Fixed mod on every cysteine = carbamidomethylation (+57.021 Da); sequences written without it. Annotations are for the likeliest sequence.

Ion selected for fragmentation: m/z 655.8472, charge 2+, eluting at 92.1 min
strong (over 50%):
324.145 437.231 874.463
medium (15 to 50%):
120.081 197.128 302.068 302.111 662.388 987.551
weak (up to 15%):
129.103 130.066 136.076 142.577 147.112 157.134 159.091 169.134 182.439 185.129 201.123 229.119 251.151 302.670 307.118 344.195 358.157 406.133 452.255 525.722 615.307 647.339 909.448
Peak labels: {"y1 +K": 147.11, "y4 +AFS": 452.26, "y6 +PI": 662.39, "y8 +PD": 874.46, "y9 +L": 987.55, "b2 +WH": 324.15, "b3 +L": 437.23, "y1-H2O": 129.10, "precursor-NH3^2": 647.34, "internal-IA-CO": 157.13, "internal-IA": 185.13, "internal-HL": 251.15, "immonium F": 120.08, "immonium W": 159.09}
Proposed peptides:
1. WHLPDPIAFSK (prob. 99%)
PTMs: none; Elemental formula: C64H91N15O15; Monoisotopic mass: 1309.6819 Da; Mass error: -1.6 ppm; Explained intensity: 68%; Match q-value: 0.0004; Protein match: DUF2961 domain-containing protein (BSQ49_12450, A0A3Q8CZM0); Taxon: Liquorilactobacillus hordei; Neutral mass: 1309.680 Da; Order not fixed by the main ion series: W1-H2, P4-D5, P6-I7, A8-S10

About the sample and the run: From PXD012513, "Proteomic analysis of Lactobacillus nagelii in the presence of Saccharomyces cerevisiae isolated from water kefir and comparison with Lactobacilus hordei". Cultures TCA-precipitated, acetone washed, urea lysis with glass-bead disruption, DTT reduction, chloroacetamide alkylation, trypsin digestion, C18 desalting; nanoLC C18 120 min gradient on Q Exactive HF, data-dependent HCD, label-free. Experimental condition: organism: Liquorilactobacillus hordei; strain: TMW 1.1822; material: whole culture cells; treatment: none (single culture); time: 10 hour; medium: water kefir medium. The peptides come from proteins digested with trypsin. The instrument was Q Exactive HF, and the fragmentation method was HCD.